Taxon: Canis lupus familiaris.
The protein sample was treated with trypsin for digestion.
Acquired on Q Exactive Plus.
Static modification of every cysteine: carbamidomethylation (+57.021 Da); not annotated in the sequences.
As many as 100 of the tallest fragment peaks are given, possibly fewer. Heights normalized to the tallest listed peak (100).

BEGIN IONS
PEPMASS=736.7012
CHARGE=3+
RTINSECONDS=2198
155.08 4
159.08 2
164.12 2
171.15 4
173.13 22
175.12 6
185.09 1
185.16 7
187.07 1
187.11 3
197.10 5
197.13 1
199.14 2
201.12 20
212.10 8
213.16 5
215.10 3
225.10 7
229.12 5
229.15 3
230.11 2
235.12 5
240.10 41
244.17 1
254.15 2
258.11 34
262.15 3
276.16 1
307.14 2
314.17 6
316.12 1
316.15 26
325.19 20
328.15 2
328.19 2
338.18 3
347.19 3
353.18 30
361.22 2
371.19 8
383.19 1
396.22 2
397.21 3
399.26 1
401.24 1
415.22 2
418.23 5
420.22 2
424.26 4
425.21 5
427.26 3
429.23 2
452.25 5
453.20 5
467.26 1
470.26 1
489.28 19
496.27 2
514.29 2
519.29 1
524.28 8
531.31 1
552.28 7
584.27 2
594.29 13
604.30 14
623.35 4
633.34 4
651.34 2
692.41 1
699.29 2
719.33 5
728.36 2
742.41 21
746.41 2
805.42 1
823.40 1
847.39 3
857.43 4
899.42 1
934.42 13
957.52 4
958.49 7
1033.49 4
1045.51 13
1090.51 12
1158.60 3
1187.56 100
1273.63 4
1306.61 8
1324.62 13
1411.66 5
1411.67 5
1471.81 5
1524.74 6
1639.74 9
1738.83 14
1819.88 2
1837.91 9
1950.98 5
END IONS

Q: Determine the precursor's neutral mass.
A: Neutral mass: 2207.082 Da; formula: (m/z − 1.00728) × 3.

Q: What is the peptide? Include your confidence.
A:
1. EQIVVDLSHPGVSQDDQVSR [99%]

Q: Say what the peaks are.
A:
1187.56: y11
240.10: b2-H2O
258.11: b2
353.18: b3-H2O
316.15: int DLS
173.13: int LS-CO
201.12: int LS
489.28: y4
1738.83: y16
604.30: y5
594.29: y11++
934.42: y8
1324.62: y12
1090.51: y10
1837.91: y17
1306.61: y12-H2O
371.19: b3
185.16: int IV-CO
225.10: int SH
175.12: y1
314.17: int VVD
1524.74: y14
1950.98: y18
452.25: b4-H2O
213.16: int IV
229.12: int DL
235.12: int HP
197.10: int SH-CO
719.33: y6
1411.66: y13
155.08: int PG
1033.49: y9
171.15: int VV-CO
187.11: int VS
338.18: int LSH
262.15: y2
847.39: y7
215.10: int VD
230.11: a2
199.14: int VV
254.15: int PGV
361.22: y3
328.19: int VDL
584.27: int PGVSQD
1819.88: y17-H2O
415.22: int VDLS
470.26: b4

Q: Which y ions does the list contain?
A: y1, y2, y3, y4, y5, y6, y7, y8, y9, y10, y11, y12, y13, y14, y16, y17 and y18.